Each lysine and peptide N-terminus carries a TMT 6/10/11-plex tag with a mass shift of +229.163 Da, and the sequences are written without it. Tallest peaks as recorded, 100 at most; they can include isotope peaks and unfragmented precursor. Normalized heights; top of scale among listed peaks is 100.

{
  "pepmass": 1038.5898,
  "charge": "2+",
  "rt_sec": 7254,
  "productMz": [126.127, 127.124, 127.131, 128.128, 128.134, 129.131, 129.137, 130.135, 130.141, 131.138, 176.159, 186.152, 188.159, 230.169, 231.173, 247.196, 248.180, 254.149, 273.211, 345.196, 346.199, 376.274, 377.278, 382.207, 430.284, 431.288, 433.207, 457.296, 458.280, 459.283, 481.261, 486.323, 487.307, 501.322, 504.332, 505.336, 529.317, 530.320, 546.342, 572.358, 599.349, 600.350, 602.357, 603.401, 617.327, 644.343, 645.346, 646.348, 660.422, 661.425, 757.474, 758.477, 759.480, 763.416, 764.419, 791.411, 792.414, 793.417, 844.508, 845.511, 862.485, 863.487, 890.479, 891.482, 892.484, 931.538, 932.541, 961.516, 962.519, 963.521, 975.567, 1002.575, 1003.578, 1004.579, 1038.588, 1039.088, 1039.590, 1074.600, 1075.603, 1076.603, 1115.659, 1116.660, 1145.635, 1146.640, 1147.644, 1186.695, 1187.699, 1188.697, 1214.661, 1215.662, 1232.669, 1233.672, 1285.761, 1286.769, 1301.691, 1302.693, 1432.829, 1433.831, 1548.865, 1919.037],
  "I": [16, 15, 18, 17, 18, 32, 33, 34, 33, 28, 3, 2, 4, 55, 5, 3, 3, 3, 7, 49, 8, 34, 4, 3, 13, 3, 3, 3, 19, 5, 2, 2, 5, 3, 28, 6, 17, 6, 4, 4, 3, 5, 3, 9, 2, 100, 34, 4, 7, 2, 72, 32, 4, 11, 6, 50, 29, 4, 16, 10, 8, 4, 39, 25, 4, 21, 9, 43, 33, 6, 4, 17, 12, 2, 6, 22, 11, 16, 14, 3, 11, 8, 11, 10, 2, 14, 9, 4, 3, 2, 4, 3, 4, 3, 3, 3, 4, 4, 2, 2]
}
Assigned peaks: 644.343 (b_4) | 757.474 (y_5) | 230.169 (cleaved tag) | 791.411 (b_5) | 345.196 (b_1) | 961.516 (b_7) | 890.479 (b_6) | 130.135 (tag reporter) | 376.274 (y_1) | 645.346 (b_4 13C) | 130.141 (tag reporter) | 129.137 (tag reporter) | 962.519 (b_7 13C) | 129.131 (tag reporter) | 758.477 (y_5 13C) | 792.414 (b_5 13C) | 504.332 (y_2) | 131.138 (tag reporter) | 891.482 (b_6 13C) | 931.538 (y_7) | 458.280 (b_2) | 128.134 (tag reporter) | 127.131 (tag reporter) | 529.317 (b_3) | 128.128 (tag reporter) | 1002.575 (y_8) | 1074.600 (b_8) | 844.508 (y_6) | 126.127 (tag reporter) | 127.124 (tag reporter) | 1186.695 (y_10) | 1075.603 (b_8 13C) | 430.284 (a_2) | 1003.578 (y_8 13C) | 1115.659 (y_9) | 1145.635 (b_9) | 763.416 (a_5) | 1146.640 (b_9 13C) | 845.511 (y_6 13C) | 932.541 (y_7 13C) | 603.401 (y_3) | 1187.699 (y_10 13C) | 1116.660 (y_9 13C) | 862.485 (a_6) | 346.199 (b_1 13C) | 660.422 (y_4) | 530.320 (b_3 13C) | 963.521 (b_7 13C2) | 505.336 (y_2 13C) | 1038.588 (precursor 2+) | 764.419 (a_5 13C) | 231.173 (cleaved tag 13C) | 459.283 (b_2 13C) | 487.307 (y_2-NH3) | 1232.669 (b_10) | 892.484 (b_6 13C2) | 759.480 (y_5 13C2) | 863.487 (a_6 13C) | 793.417 (b_5 13C2) | 377.278 (y_1 13C) | 1433.831 (y_12 13C) | 1432.829 (y_12) | 1188.697 (y_10 13C2) | 1285.761 (y_11) | 646.348 (b_4 13C2) | 382.207 (int(PGVQ)) | 1233.672 (b_10 13C) | 1076.603 (b_8 13C2) | 1301.691 (b_11-H2O) | 431.288 (a_2 13C) | 1214.661 (b_10-H2O) | 1302.693 (b_11-H2O 13C) | 433.207 (int(ADFV)) | 254.149 (int(PGV)) | 1286.769 (y_11 13C) | 501.322 (a_3) | 1004.579 (y_8 13C2) | 1215.662 (b_10-H2O 13C) | 486.323 (y_2-H2O) | 1147.644 (b_9 13C2) | 661.425 (y_4 13C)
Sequence: DIADFVALASSPGVQK - very strong, 99%
PTMs: only the fixed ones | Formula: C88[13C]8H156N20[15N]2O28 | Calculated monoisotopic mass: 2075.1669 Da | Mass error: -0.9 ppm | Share of listed intensity explained: 93% | Protein match: Enoyl-CoA delta isomerase 1, mitochondrial (Dmel\CG4594, Q9VL67) | Organism: Drosophila melanogaster | Measured neutral mass: 2075.165 Da

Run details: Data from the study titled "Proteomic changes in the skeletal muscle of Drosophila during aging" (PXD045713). The sample was obtained from Drosophila melanogaster. The proteins had been digested by trypsin. Mass spectrometer Orbitrap Fusion, fragmentation HCD.